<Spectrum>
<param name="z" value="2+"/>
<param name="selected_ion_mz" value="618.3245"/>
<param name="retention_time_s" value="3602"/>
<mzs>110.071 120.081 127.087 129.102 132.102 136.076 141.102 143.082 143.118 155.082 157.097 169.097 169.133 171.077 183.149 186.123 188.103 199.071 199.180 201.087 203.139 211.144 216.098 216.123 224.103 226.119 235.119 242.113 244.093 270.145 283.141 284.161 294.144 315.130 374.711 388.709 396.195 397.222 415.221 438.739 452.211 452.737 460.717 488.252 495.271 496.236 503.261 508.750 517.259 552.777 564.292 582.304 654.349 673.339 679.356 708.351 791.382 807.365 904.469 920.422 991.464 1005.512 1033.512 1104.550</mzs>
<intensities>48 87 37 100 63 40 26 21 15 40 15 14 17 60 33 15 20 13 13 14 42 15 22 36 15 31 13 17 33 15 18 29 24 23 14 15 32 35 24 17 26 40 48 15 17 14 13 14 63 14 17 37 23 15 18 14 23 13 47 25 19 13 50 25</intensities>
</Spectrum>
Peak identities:
120.08,Imm-F
517.26,b_9++
132.10,y_1
1033.51,b_9
110.07,Imm-H
904.47,b_8
203.14,y_2
452.74,b_8++
582.30,b_5
183.15,a_2
452.21,internal PPQE
1104.55,b_10
654.35,y_6
679.36,b_6
564.29,b_5-H2O
495.27,b_4
211.14,b_2
388.71,b_7++
552.78,b_10++
508.75,b_9-NH3++
1005.51,a_9
Best match: LPFHSPPQEAL
Match confidence: secure
PTMs: none; Chemical formula: C58H86N14O16; Theoretical neutral mass: 1234.6346 Da; Error: -0.1 ppm; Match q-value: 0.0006; Protein: E3 ISG15--protein ligase HERC5 (HERC5, Q9UII4); Position in protein: 477-487; Measured neutral mass: 1234.634 Da; Residues the ladder does not order: L1-P2, F3-H4

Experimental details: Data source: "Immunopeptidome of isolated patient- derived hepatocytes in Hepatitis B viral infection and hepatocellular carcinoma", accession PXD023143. The sample derives from Homo sapiens. Recorded for this sample: extract: HLA-I bound peptides (immunoprecipitation). Digestion: none; peptides measured without protease treatment. MS2 spectra: HCD, acquired on Orbitrap Fusion Lumos.